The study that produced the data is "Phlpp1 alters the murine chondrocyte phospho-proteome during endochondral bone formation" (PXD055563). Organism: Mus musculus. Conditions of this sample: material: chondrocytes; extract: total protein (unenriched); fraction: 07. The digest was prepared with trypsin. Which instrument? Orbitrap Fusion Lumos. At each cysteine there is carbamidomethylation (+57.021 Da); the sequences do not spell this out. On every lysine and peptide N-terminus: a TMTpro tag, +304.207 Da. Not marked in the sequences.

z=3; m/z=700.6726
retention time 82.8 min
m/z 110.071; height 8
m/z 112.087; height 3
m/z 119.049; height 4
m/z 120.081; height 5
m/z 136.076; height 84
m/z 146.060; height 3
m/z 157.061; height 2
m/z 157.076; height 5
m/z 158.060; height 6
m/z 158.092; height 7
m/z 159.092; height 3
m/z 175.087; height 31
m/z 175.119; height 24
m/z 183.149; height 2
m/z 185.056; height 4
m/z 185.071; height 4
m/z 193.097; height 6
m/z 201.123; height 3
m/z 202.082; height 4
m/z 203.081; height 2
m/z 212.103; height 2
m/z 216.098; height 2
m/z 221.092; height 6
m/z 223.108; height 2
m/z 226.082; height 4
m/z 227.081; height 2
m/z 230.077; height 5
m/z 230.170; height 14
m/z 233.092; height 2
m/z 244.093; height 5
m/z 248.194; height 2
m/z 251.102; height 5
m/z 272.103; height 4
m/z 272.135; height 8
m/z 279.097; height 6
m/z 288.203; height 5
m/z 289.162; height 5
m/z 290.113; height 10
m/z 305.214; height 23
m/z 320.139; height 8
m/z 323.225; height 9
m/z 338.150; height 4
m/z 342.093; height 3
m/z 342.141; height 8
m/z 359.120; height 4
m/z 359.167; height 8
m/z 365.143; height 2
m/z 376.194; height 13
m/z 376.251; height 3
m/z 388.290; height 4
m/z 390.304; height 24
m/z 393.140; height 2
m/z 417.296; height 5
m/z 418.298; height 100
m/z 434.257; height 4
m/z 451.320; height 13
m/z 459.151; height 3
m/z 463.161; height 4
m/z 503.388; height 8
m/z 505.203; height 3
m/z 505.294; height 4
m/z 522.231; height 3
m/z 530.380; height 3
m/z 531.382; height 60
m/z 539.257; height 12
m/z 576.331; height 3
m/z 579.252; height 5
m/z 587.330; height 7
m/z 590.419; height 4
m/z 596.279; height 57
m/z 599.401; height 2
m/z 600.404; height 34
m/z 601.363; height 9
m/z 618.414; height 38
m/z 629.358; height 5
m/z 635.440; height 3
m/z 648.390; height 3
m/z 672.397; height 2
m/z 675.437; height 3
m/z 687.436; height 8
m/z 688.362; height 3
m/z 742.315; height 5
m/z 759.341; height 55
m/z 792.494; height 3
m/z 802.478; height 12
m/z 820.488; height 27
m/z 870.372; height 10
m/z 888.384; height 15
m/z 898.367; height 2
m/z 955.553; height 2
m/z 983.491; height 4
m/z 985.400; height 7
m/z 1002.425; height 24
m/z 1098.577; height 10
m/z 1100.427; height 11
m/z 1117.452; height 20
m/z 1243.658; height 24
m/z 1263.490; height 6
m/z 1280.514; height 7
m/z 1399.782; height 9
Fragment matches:
y1: 175.119
y2: 289.162
y3: 376.194
y4: 539.257
y5: 596.279
y6: 759.341
y7: 888.384
y8: 1002.425
y9: 1117.452
y10: 1280.514
b1: 418.298
b2: 531.382
b3: 618.414
b4: 820.488
b6: 1098.577
y1-NH3: 158.092
y2-NH3: 272.135
y3-NH3: 359.167
y4-NH3: 522.231
y5-NH3: 579.252
y6-NH3: 742.315
y7-H2O: 870.372
y8-NH3: 985.400
y9-NH3: 1100.427
y10-NH3: 1263.490
b3-H2O: 600.404
b4-H2O: 802.478
a1: 390.304
a2: 503.388
a3: 590.419
a4: 792.494
internal YG-CO: 193.097
internal IS: 201.123
internal SN: 202.082
internal NE-CO: 216.098
internal YG: 221.092
internal YS-CO: 223.108
internal NE-H2O: 226.082
internal DN: 230.077
internal YS-H2O: 233.092
internal NE: 244.093
internal YS: 251.102
internal SW(ox)-H2O: 272.103
internal YD: 279.097
internal SW(ox): 290.113
internal DNE: 359.120
internal YSN: 365.143
internal YDN: 393.140
imm. R-NH3: 112.087
imm. Y: 136.076
imm. W: 159.092
whole tag: 305.214
Peptide candidates:
* LISW(ox)YDNEYGYSNR, 90%
Molecular formula: C89[13C]7H135N21[15N]2O30 | Calculated monoisotopic mass: 2098.9921 Da | Bonds covered: 13 of 13 | Observed mass: 2098.996 Da | Order not shown by the fragments: none